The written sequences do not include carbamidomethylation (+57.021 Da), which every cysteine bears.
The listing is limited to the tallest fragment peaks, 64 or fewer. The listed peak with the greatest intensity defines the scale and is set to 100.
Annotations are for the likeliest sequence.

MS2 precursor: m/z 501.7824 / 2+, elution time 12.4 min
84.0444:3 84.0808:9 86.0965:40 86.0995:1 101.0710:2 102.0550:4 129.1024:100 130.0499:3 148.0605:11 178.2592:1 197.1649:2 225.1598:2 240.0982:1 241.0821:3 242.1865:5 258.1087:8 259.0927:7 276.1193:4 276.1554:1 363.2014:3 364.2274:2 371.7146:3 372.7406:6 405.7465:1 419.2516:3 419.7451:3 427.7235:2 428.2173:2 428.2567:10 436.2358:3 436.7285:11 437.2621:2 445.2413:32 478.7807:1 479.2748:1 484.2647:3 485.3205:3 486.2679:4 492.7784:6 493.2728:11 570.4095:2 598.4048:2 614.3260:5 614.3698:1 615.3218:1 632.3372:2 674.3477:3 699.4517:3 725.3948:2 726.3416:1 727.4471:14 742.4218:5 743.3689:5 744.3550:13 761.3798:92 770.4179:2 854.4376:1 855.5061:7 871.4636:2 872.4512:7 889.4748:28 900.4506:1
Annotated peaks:
148.0605	y1
276.1193	y2
674.3477	y5
761.3798	y6
889.4748	y7
445.2413	y7++
242.1865	b2
485.3205	b4
598.4048	b5
727.4471	b6
364.2274	b6++
855.5061	b7
428.2567	b7++
130.0499	y1-H2O
258.1087	y2-H2O
259.0927	y2-NH3
743.3689	y6-H2O
744.3550	y6-NH3
871.4636	y7-H2O
872.4512	y7-NH3
436.2358	y7-H2O++
436.7285	y7-NH3++
225.1598	b2-NH3
419.2516	b7-H2O++
419.7451	b7-NH3++
570.4095	a5
699.4517	a6
492.7784	p-H2O++
493.2728	p-NH3++
486.2679	internal-SRLE
84.0444	immonium E-H2O
84.0808	immonium K-NH3
86.0965	immonium L/I
101.0710	immonium Q
102.0550	immonium E
Leading candidate: IKSRLEQE (near certain, 99%)
Monoisotopic mass: 1001.5506 Da | Precursor error: -0.3 ppm | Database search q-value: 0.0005 | Protein: Keratin, type I cytoskeletal 19 (KRT19, P08727) | Peptide ends: one end was not made by the enzyme

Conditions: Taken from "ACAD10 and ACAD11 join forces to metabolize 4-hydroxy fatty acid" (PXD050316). Biological source: Homo sapiens. Conditions of this sample: material: cell lysate affinity pull-down; extract: anti-HA pull-down. Protein digestion was performed with Glu-C. Acquisition: HCD on Orbitrap Fusion Lumos.